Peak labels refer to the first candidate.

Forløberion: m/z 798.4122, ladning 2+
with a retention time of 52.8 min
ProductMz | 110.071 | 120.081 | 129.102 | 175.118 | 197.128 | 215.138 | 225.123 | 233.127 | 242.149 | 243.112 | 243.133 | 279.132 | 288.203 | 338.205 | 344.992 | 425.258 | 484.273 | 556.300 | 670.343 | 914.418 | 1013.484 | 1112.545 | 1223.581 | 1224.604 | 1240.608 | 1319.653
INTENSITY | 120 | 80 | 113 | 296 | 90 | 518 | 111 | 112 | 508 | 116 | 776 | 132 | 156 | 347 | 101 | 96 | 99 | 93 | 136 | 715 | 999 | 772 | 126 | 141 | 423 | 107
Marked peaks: 175.118 [y1]; 288.203 [y2]; 425.258 [y3]; 556.300 [y4]; 670.343 [y5]; 914.418 [y7]; 1013.484 [y8]; 1112.545 [y9]; 1240.608 [y10]; 243.133 [b2]; 484.273 [b4]; 1223.581 [y10-NH3]; 225.123 [b2-H2O]; 338.205 [b3-H2O]; 215.138 [a2]; 242.149 [internal LQ]; 110.071 [imm(H)]
Candidates:
#1 ELLQVVDENMHLR	99%
Theoretical neutral mass: 1594.8137 Da
Error: -2.4 ppm
Explained intensity: 86%
Bonds covered: 10 of 12
Precursor neutral mass: 1594.810 Da
Order not fixed by the main ion series: E1-L2, D7-E8

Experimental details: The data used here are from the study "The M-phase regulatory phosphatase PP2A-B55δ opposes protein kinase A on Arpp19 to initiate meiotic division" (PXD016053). Taxonomy: Xenopus laevis. Proteins were digested with trypsin. The instrument in this experiment was Q Exactive Plus.